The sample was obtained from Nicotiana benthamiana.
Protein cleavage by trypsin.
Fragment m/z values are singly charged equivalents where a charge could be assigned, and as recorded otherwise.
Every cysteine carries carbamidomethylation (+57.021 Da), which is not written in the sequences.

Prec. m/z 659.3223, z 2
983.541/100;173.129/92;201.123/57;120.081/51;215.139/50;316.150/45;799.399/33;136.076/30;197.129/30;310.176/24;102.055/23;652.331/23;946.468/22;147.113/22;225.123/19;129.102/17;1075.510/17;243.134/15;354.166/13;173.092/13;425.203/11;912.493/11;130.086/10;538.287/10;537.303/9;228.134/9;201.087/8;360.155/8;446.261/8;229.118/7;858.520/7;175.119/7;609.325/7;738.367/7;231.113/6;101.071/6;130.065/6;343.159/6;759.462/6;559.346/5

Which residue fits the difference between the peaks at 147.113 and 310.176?
Gap 163.063: tyrosine (Y), residue mass 163.063.

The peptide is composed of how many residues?
It has 10 residues.

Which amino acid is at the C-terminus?
Lysine, symbol K.

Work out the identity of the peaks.
120.081 is immonium F, 215.139 is a2, 799.399 is y6, 136.076 is immonium Y, 310.176 is y2, 102.055 is a1, 652.331 is y5, 946.468 is y7, 147.113 is y1, 225.123 is b2-H2O, 129.102 is y1-H2O, 1075.510 is y8, 243.134 is b2, 354.166 is b3-H2O, 130.086 is y1-NH3, 537.303 is y4, 228.134 is internal NI, 343.159 is internal DNI

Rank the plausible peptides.
1. ELEFFDNIYK | secure, 99%

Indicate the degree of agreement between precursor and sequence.
The calculated m/z comes out at 659.3217, for an error of +0.9 ppm.

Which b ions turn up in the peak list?
b2.

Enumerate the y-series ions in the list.
y1, y2, y4, y5, y6, y7 and y8.

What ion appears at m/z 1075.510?
The signal at m/z 1075.510 is annotated y8: the last 8 residues (EFFDNIYK), charge 1+.